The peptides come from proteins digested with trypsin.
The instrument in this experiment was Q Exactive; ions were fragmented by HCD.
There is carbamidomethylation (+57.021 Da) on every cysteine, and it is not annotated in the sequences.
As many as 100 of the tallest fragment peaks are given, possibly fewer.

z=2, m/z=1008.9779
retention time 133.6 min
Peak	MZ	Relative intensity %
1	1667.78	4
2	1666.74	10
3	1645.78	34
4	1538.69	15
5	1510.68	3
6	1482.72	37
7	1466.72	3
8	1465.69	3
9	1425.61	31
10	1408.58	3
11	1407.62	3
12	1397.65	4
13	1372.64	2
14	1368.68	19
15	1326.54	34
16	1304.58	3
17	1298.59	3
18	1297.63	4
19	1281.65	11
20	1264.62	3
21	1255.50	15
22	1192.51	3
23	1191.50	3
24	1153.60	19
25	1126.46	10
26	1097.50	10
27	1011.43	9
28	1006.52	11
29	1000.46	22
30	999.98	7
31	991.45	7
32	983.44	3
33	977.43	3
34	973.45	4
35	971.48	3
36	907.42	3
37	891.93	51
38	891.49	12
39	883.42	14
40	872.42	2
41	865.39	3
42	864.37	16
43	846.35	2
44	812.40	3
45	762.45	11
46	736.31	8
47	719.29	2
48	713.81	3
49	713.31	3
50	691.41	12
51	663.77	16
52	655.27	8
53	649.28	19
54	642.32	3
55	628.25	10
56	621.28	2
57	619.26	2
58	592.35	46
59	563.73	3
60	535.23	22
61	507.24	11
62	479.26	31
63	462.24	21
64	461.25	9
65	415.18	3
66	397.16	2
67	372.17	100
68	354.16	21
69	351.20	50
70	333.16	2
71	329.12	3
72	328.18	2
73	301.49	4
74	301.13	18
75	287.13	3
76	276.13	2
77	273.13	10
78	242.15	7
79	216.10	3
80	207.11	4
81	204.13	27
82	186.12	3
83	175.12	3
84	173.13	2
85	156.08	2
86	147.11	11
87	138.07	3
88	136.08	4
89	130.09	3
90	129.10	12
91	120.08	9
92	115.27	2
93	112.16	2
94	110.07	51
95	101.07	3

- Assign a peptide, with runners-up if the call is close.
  {"AYHYNSQFDEAVLQFGK": "99%"}

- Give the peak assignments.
  101.07: imm Q | 110.07: imm H | 120.08: imm F | 129.10: y1-H2O | 130.09: y1-NH3 | 136.08: imm Y | 147.11: y1 | 186.12: y2-H2O | 204.13: y2 | 207.11: a2 | 216.10: SQ internal | 242.15: LQ internal | 273.13: YH-CO internal | 276.13: QF internal | 301.13: YH internal | 333.16: QFG internal | 351.20: y3 | 354.16: b3-H2O | 372.17: b3 | 415.18: HYN internal | 461.25: y4-H2O | 462.24: y4-NH3 | 479.26: y4 | 507.24: a4 | 535.23: b4 | 563.73: b9 2+ | 592.35: y5 | 621.28: a5 | 628.25: b10 2+ | 649.28: b5 | 655.27: b11-NH3 2+ | 663.77: b11 2+ | 691.41: y6 | 713.31: b12 2+ | 713.81: b12 2+ iso1 | 736.31: b6 | 762.45: y7 | 846.35: b7-H2O | 864.37: b7 | 883.42: y15-NH3 2+ | 891.49: y8 | 891.93: y15 2+ | 907.42: b15 2+ | 973.45: y16 2+ | 983.44: a8 | 999.98: prec-H2O 2+ | 1000.46: prec-NH3 2+ | 1006.52: y9 | 1011.43: b8 | 1126.46: b9 | 1153.60: y10 | 1255.50: b10 | 1264.62: y11-NH3 | 1281.65: y11 | 1326.54: b11 | 1368.68: y12 | 1408.58: b12-NH3 | 1425.61: b12 | 1465.69: y13-NH3 | 1482.72: y13 | 1538.69: b13 | 1645.78: y14 | 1666.74: b14

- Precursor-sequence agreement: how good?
  The calculated m/z equals 1008.9761; accordingly, the error equals +1.7 ppm.

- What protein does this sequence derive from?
  Nuclear autoantigenic sperm protein (NASP, A0A8V1A5R8, Gallus gallus), residues 537 to 553 (not unique: other genes encoding it, 1).

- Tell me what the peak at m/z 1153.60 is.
  You are looking at y10 at m/z 1153.60, which corresponds to the last 10 residues (FDEAVLQFGK), charge 1+.

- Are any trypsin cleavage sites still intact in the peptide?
  None were missed.